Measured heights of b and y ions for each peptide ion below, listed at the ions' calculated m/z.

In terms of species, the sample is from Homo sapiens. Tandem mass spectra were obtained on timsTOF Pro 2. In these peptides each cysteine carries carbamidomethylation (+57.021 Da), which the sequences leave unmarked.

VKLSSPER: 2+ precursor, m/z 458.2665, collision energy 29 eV
- 341.255 (37) b3,
- 401.214 (6) y3,
- 428.287 (16) b4,
- 488.246 (22) y4,
- 575.278 (79) y5,
- 688.362 (100) y6,
- 741.414 (14) b7,
- 816.457 (27) y7

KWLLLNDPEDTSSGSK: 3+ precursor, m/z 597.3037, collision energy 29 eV
- 315.182 (19) b2,
- 428.266 (19) b3,
- 454.204 (100) y9(2+),
- 465.230 (17) y5,
- 511.717 (4) y10(2+),
- 541.350 (40) b4,
- 566.278 (20) y6,
- 654.434 (34) b5,
- 681.305 (51) y7,
- 768.477 (16) b6,
- 810.348 (22) y8,
- 883.504 (20) b7,
- 907.400 (28) y9,
- 1022.427 (18) y10,
- 1109.599 (10) b9

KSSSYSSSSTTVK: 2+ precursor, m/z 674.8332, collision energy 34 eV
- 448.277 (18) y4,
- 709.373 (100) y7,
- 796.405 (36) y8,
- 814.358 (38) b8,
- 1046.500 (36) y10,
- 1103.485 (62) b11,
- 1133.532 (38) y11,
- 1220.564 (16) y12